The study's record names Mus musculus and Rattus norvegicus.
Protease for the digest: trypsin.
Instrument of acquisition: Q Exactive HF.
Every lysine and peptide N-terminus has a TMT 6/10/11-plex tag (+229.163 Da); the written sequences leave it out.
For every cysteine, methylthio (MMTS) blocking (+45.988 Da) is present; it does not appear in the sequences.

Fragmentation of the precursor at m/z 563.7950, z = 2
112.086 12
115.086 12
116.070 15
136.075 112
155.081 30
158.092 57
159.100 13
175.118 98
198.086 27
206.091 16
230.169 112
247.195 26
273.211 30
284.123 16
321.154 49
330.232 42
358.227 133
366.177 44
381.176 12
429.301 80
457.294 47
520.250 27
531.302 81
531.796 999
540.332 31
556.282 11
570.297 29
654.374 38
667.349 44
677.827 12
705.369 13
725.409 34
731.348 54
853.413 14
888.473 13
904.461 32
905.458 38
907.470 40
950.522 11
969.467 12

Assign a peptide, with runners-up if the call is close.
1. QVM(+15.99)NAYR [high]

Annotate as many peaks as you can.
| m/z | ion |
|---|---|
| 531.80 | parent-CH4SO++ |
| 358.23 | b1 |
| 136.08 | imm Y |
| 230.17 | intact tag |
| 175.12 | y1 |
| 429.30 | a2 |
| 158.09 | y1-NH3 |
| 321.15 | y2-NH3 |
| 457.29 | b2 |
| 330.23 | a1 |
| 654.37 | b4-CH4SO |
| 540.33 | b3-CH4SO |
| 888.47 | b6-CH4SO |
| 705.37 | y6-CH4SO |
| 112.09 | imm R-NH3 |

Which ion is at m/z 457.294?
m/z 457.294 represents b2, namely the first 2 residues (QV), charge 1+.

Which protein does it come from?
BOS complex subunit NCLN (Ncln, Q8VCM8, Mus musculus), residues 512 to 518 (shared; other genes: 1).